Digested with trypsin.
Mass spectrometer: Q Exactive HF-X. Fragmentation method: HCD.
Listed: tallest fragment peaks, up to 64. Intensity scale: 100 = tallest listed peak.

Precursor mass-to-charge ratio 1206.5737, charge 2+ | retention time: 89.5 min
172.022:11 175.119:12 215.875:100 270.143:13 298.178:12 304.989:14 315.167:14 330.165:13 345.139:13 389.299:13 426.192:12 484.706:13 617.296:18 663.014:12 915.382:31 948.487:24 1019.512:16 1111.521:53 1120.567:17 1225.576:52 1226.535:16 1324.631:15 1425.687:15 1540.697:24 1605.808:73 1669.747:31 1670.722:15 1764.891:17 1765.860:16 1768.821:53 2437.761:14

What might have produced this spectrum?
TVESQVVEDTVNPVWDEFYR 99%

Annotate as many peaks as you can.
175.119 = y1, 315.167 = internal-SQV, 330.165 = b3, 345.139 = internal-ESQ, 915.382 = y6, 1111.521 = y8, 1225.576 = y9, 1324.631 = y10, 1425.687 = y11, 1540.697 = y12, 1669.747 = y13, 1768.821 = y14

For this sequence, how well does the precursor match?
With a calculated m/z of 1206.5713, the error comes to +2.0 ppm.

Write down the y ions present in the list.
y1, y6, y8, y9, y10, y11, y12, y13 and y14.

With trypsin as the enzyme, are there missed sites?
Zero.